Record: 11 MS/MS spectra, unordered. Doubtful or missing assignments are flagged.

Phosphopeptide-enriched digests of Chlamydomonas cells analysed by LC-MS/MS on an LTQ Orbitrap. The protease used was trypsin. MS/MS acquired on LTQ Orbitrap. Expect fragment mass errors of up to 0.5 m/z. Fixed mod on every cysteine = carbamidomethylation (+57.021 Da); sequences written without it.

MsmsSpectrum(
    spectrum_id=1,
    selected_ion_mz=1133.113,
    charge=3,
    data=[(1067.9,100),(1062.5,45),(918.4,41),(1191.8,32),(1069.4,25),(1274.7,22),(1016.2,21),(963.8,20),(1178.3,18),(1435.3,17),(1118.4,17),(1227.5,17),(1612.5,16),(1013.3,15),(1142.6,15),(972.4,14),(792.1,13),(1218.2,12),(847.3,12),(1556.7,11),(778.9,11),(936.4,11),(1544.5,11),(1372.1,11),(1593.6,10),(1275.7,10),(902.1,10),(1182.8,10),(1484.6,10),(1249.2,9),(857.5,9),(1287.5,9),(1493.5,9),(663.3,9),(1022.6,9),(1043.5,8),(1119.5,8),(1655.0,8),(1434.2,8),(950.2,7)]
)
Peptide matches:
1. LVSLDQEM[Oxidation]ADRPDDAASLS[Phospho]AAEAS[Phospho]DDDEER [55%]
2. LVSLDQEM[Oxidation]ADRPDDAAS[Phospho]LSAAEAS[Phospho]DDDEER [25%]
These differ only in where the modification sits.
Fragment assignments, taking the likeliest candidate:
* 663.3 = y5
* 1016.2 = y8
* 1287.5 = y11
* 1062.5 = y19^2+
* 1493.5 = y26^2+
* 1274.7 = b11
* 972.4 = b18^2+
* 1191.8 = b22^2+
* 1227.5 = b23^2+
* 1612.5 = b29^2+
* 847.3 = y7-98
* 918.4 = y8-98
* 1556.7 = y14-98
* 778.9 = y14-98^2+
* 1655.0 = b15-18
* 1142.6 = b22-98^2+
* 1182.8 = b22-18^2+
* 1178.3 = b23-98^2+
* 1218.2 = b23-18^2+
* 1434.2 = b27-98^2+
* 1118.4 = y10-98 or b10
* 1593.6 = y28^2+ or y29-98^2+
* 1275.7 = b11 13C

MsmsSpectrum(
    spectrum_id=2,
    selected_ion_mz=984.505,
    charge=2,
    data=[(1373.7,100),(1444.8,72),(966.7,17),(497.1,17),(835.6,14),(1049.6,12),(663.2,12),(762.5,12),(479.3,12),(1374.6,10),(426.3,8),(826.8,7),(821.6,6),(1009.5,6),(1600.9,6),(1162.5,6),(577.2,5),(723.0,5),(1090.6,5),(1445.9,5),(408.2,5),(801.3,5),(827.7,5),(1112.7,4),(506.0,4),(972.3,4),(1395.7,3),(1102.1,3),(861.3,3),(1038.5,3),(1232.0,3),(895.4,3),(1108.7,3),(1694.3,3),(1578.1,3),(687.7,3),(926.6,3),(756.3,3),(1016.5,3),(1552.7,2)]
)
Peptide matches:
1. TVS[Phospho]GVAPNITSVVTSTVAGK [80%]
2. T[Phospho]VSGVAPNITSVVTSTVAGK [15%]
These differ only in where the modification sits.
Fragment assignments, taking the likeliest candidate:
* 663.2 = y7
* 762.5 = y8
* 861.3 = y9
* 1049.6 = y11
* 1162.5 = y12
* 1373.7 = y14
* 687.7 = y14^2+
* 1444.8 = y15
* 723.0 = y15^2+
* 1600.9 = y17
* 835.6 = y18-98^2+
* 426.3 = b5-98
* 506.0 = b5-18
* 497.1 = b6-98
* 577.2 = b6-18
* 821.6 = b9-98
* 1009.5 = b11-98
* 1090.6 = b11-17
* 1108.7 = b12-98
* 1395.7 = b15-98
* 1374.6 = y14 13C
* 1445.9 = y15 13C

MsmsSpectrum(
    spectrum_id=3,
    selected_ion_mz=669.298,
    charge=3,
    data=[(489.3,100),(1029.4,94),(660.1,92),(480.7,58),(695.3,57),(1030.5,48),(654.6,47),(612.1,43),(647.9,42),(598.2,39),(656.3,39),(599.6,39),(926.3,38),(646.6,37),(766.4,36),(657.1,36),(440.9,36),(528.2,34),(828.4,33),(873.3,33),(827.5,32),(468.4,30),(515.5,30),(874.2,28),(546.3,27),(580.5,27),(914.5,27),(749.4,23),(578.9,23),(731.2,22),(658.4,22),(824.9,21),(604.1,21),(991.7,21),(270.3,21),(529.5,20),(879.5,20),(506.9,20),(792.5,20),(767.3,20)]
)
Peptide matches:
1. RLSY[Phospho]VTNDPNAS[Phospho]PGNLK [50%]
2. RLS[Phospho]YVTNDPNAS[Phospho]PGNLK [40%]
These differ only in where the modification sits.
Fragment assignments, taking the likeliest candidate:
* 528.2 = y5
* 695.3 = y6
* 766.4 = y7
* 440.9 = y8^2+
* 489.3 = y9^2+
* 604.1 = y11^2+
* 654.6 = y12^2+
* 270.3 = b2
* 914.5 = b7
* 1029.4 = b8
* 515.5 = b8^2+
* 656.3 = b11^2+
* 749.4 = y7-17
* 879.5 = y9-98
* 824.9 = b15-98^2+
* 731.2 = b12-18^2+ or b12-17^2+
* 767.3 = y7 13C
* 1030.5 = b8 13C

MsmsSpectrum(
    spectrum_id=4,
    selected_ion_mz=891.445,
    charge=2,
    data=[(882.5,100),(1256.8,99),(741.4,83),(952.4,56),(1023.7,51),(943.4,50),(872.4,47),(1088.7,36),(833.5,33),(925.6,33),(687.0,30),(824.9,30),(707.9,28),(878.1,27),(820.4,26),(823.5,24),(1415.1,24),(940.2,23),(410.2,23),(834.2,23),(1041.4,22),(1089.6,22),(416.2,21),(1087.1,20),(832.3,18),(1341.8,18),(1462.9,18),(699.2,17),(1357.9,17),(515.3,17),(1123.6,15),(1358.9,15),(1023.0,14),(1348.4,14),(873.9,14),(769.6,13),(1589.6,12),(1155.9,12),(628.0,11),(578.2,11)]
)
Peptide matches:
1. S[Phospho]TVGTPAYIAPEVLQR [75%]
2. ST[Phospho]VGTPAYIAPEVLQR [20%]
3. STVGT[Phospho]PAYIAPEVLQR [5%]
These differ only in where the modification sits.
Fragment assignments, taking the likeliest candidate:
* 416.2 = y3
* 515.3 = y4
* 741.4 = y6
* 925.6 = y8
* 1088.7 = y9
* 1256.8 = y11
* 1357.9 = y12
* 707.9 = y13^2+
* 1041.4 = b10
* 872.4 = b9-98
* 952.4 = b9-18
* 943.4 = b10-98
* 882.5 = parent-18^2+
* 1089.6 = y9 13C
* 1358.9 = y12 13C

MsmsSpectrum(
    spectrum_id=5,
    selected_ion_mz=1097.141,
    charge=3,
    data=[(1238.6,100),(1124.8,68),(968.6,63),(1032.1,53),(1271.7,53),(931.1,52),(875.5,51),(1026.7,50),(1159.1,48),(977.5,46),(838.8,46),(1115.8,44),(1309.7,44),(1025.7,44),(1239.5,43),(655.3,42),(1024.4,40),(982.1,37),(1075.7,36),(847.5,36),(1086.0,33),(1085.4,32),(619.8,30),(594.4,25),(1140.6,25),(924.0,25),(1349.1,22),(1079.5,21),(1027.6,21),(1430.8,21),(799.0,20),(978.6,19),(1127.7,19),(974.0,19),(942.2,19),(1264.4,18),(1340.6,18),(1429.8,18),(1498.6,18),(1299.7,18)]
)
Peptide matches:
1. ASASSLHDTTATGASAS[Phospho]PSAEAPVS[Phospho]PLAGM[Oxidation]NTR [60%]
2. ASASSLHDTTATGAS[Phospho]ASPSAEAPVS[Phospho]PLAGM[Oxidation]NTR [10%]
These differ only in where the modification sits.
Fragment assignments, taking the likeliest candidate:
* 594.4 = y5
* 875.5 = y8
* 1238.6 = y11
* 619.8 = y11^2+
* 1309.7 = y12
* 655.3 = y12^2+
* 931.1 = y17^2+
* 1271.7 = b14
* 1429.8 = b16
* 1026.7 = b22^2+
* 1349.1 = b28^2+
* 1140.6 = y11-98
* 942.2 = b21-98^2+
* 982.1 = b21-18^2+
* 977.5 = b22-98^2+
* 1159.1 = b25-98^2+
* 1264.4 = b27-98^2+
* 1299.7 = b28-98^2+
* 847.5 = y16^2+ or b18^2+
* 1124.8 = b24^2+ or y22^2+
* 1239.5 = y11 13C

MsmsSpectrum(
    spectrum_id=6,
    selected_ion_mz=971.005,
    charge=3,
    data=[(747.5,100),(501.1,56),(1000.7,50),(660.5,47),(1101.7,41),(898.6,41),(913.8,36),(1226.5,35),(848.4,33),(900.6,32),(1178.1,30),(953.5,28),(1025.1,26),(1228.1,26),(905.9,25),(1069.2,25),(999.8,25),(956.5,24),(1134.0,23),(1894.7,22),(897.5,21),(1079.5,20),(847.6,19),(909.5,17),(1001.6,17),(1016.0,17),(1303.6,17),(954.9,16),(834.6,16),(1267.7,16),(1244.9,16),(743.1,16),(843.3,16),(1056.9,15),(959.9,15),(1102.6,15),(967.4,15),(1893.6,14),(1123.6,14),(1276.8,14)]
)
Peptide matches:
1. DGDGDS[Phospho]GDS[Phospho]DM[Oxidation]DHTTQTPGVSGAGDAGGR [30%]
2. DGDGDS[Phospho]GDSDM[Oxidation]DHT[Phospho]TQTPGVSGAGDAGGR [25%]
3. DGDGDSGDS[Phospho]DM[Oxidation]DHT[Phospho]TQTPGVSGAGDAGGR [10%]
4. DGDGDS[Phospho]GDSDM[Oxidation]DHTT[Phospho]QTPGVSGAGDAGGR [10%]
These differ only in where the modification sits.
Fragment assignments, taking the likeliest candidate:
* 660.5 = y8
* 747.5 = y9
* 1000.7 = y12
* 501.1 = y12^2+
* 1101.7 = y13
* 1056.9 = y21^2+
* 1226.5 = y24^2+
* 913.8 = y27^3+
* 905.9 = b16^2+
* 956.5 = b17^2+
* 1276.8 = b25^2+
* 1134.0 = y23-18^2+
* 1893.6 = b17-18
* 1267.7 = b25-18^2+
* 1001.6 = y12 13C
* 1102.6 = y13 13C

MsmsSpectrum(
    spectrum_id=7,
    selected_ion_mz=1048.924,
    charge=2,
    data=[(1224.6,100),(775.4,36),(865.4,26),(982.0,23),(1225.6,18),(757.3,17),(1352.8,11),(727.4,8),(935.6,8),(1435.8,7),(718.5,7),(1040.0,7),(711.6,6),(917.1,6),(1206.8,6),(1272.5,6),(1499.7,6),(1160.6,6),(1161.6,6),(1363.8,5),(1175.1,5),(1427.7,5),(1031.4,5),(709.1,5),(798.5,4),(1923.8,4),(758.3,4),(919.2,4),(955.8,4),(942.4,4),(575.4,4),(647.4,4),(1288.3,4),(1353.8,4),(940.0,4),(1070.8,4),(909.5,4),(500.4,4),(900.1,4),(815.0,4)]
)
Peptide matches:
1. S[Phospho]LSTEM[Oxidation]GAPGAGGSAYGGM[Oxidation]GAR [80%]
2. SLS[Phospho]TEM[Oxidation]GAPGAGGSAYGGM[Oxidation]GAR [15%]
These differ only in where the modification sits.
Fragment assignments, taking the likeliest candidate:
* 727.4 = y7
* 798.5 = y8
* 1224.6 = y14
* 1352.8 = y16
* 1499.7 = y17
* 815.0 = y18^2+
* 865.4 = y19^2+
* 900.1 = y20-18^2+
* 500.4 = b5-98
* 647.4 = b6-98
* 775.4 = b8-98
* 1272.5 = b15-98
* 1435.8 = b16-98
* 1040.0 = parent-18^2+
* 1225.6 = y14 13C
* 1353.8 = y16 13C

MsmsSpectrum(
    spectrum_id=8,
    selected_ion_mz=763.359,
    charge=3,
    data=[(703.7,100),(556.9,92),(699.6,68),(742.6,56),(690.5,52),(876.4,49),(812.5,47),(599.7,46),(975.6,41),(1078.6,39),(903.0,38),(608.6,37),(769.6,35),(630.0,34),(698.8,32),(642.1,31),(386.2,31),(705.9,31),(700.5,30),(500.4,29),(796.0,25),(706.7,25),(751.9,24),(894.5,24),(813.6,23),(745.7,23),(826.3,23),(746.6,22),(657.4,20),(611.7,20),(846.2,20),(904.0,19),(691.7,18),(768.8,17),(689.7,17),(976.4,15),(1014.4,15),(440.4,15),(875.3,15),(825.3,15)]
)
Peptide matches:
1. [Acetyl]-M[Oxidation]LHTIGS[Phospho]GAAVHYLAQNPGGR [90%]
2. [Acetyl]-M[Oxidation]LHT[Phospho]IGSGAAVHYLAQNPGGR [10%]
These differ only in where the modification sits.
Elemental formula: C95H151N30O32PS
Fragment assignments, taking the likeliest candidate:
* 386.2 = y4
* 500.4 = y5
* 699.6 = y7
* 812.5 = y8
* 975.6 = y9
* 556.9 = y10^2+
* 642.1 = y12^2+
* 705.9 = y14^2+
* 440.4 = b3
* 657.4 = b12^2+
* 1078.6 = b11-98
* 608.6 = b12-98^2+
* 846.2 = b16-98^2+
* 903.0 = b17-98^2+
* 700.5 = y7 13C
* 813.6 = y8 13C
* 976.4 = y9 13C

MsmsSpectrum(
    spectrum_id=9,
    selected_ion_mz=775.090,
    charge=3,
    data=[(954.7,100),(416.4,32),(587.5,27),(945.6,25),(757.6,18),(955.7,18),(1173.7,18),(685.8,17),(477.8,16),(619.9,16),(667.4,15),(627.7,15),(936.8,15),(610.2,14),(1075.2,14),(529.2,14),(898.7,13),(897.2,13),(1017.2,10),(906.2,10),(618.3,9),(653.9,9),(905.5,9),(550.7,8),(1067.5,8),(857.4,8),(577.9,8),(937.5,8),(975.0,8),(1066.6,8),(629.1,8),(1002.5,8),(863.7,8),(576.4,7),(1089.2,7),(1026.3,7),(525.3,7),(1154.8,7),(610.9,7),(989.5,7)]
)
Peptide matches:
1. ALAHAPS[Phospho]LQSLSLPSQLLLQR [60%]
2. ALAHAPSLQS[Phospho]LSLPSQLLLQR [25%]
These differ only in where the modification sits.
Fragment assignments, taking the likeliest candidate:
* 416.4 = y3
* 857.4 = y7
* 477.8 = y8^2+
* 1067.5 = y9
* 1154.8 = y10
* 577.9 = y10^2+
* 629.1 = b12^2+
* 685.8 = b13^2+
* 1075.2 = b20^2+
* 576.4 = b11-18^2+
* 619.9 = b12-18^2+
* 905.5 = b18-98^2+
* 945.6 = b18-18^2+
* 1026.3 = b20-98^2+
* 529.2 = y4 or b10^2+
* 954.7 = y8 or b18^2+

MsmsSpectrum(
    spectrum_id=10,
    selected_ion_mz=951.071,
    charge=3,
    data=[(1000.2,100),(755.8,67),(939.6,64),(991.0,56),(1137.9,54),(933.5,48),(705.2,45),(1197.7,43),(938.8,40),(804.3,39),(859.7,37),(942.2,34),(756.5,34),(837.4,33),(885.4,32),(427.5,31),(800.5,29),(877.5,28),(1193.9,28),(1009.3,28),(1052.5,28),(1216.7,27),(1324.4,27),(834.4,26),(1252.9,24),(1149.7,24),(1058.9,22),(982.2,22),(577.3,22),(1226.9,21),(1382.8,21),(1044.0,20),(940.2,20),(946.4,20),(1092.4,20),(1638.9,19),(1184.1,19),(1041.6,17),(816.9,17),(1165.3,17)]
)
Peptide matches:
1. DM[Oxidation]ADGAGTTS[Phospho]PQNTPCVQAPPELQNR [65%]
2. DM[Oxidation]ADGAGTT[Phospho]SPQNTPCVQAPPELQNR [10%]
3. DM[Oxidation]ADGAGTTSPQNT[Phospho]PCVQAPPELQNR [10%]
These differ only in where the modification sits.
Fragment assignments, taking the likeliest candidate:
* 756.5 = y6
* 427.5 = y7^2+
* 1052.5 = y9
* 705.2 = y12^2+
* 755.8 = y13^2+
* 1058.9 = y18^2+
* 1137.9 = y20^2+
* 577.3 = b6
* 1000.2 = b19^2+
* 1324.4 = b13-18
* 991.0 = b19-18^2+

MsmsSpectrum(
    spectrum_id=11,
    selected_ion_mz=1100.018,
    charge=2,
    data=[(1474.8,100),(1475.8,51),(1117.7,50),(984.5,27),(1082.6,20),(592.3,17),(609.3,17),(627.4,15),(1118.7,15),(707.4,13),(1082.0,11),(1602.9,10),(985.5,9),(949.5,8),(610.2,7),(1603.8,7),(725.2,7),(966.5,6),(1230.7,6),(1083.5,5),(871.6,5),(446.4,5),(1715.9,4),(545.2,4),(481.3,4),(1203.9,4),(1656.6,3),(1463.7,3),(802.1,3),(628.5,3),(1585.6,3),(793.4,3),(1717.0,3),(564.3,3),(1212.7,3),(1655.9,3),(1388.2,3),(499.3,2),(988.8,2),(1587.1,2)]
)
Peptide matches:
1. TGS[Phospho]SALQPFLPASSTEVAEAR [35%]
2. T[Phospho]GSSALQPFLPASSTEVAEAR [25%]
3. TGSS[Phospho]ALQPFLPASSTEVAEAR [25%]
These differ only in where the modification sits.
Fragment assignments, taking the likeliest candidate:
* 446.4 = y4
* 949.5 = y9
* 1117.7 = y11
* 1230.7 = y12
* 1474.8 = y14
* 1602.9 = y15
* 802.1 = y15^2+
* 1715.9 = y16
* 725.2 = b7
* 1082.6 = b10
* 1212.7 = y12-18
* 499.3 = b6-98
* 627.4 = b7-98
* 707.4 = b7-18
* 871.6 = b9-98
* 984.5 = b10-98
* 1655.9 = b17-98
* 628.5 = b7-98 13C
* 985.5 = b10-98 13C
* 1083.5 = b10 13C
* 1118.7 = y11 13C
* 1475.8 = y14 13C
* 1603.8 = y15 13C
* 1717.0 = y16 13C